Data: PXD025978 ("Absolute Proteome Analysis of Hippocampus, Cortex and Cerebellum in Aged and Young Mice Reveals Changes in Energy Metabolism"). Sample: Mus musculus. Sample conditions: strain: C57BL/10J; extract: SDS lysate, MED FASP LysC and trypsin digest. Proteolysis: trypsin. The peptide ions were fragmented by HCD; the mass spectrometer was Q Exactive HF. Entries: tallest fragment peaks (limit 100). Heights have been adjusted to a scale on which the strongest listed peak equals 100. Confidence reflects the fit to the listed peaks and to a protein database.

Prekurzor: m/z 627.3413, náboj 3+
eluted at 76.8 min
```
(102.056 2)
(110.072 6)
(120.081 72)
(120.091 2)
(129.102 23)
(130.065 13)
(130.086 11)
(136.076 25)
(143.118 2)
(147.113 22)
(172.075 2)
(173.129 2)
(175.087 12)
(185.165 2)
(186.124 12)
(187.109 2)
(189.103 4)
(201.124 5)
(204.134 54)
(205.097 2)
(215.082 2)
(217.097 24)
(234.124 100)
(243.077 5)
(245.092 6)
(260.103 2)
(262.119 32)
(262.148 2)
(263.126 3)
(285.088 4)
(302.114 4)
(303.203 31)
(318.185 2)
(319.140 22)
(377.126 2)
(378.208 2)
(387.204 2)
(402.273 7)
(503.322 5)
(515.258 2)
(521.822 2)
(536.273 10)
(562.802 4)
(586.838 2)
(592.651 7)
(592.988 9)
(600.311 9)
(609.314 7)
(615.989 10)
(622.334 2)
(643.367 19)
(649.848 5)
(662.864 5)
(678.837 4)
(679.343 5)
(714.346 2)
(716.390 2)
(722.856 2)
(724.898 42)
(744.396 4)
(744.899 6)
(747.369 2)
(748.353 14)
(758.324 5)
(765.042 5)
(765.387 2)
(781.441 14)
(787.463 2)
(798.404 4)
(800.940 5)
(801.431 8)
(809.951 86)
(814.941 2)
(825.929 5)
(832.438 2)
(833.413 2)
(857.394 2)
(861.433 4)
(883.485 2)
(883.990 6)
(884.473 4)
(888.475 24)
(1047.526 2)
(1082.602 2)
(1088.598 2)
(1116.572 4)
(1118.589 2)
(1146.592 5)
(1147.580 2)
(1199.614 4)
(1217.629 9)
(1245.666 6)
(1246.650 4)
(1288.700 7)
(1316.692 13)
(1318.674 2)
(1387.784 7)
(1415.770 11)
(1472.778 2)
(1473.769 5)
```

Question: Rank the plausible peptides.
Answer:
1. NFGLYNERVGNLTVVGK (prob. 99%)

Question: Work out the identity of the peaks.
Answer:
102.056  immonium E
120.081  immonium F
129.102  y1-18
130.086  y1-17
136.076  immonium Y
147.113  y1
173.129  int. TV-28
186.124  y2-18
187.109  y2-17
201.124  int. TV
204.134  y2
205.097  int. FG
234.124  a2
245.092  b2-17
262.119  b2
302.114  b3-17
303.203  y3
319.140  b3
402.273  y4
503.322  y5
521.822  y10^2
643.367  y12^2
716.390  y13-17^2
724.898  y13^2
781.441  y14^2
787.463  y8
800.940  y15-18^2
801.431  y15-17^2
809.951  y15^2
883.485  y16^2

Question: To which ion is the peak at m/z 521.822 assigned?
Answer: m/z 521.822: y10^2, the last 10 residues (RVGNLTVVGK), charge 2+.

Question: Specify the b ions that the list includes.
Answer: b2 and b3.

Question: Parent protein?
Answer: Aspartate aminotransferase, cytoplasmic (Got1, P05201), residues 260 to 276.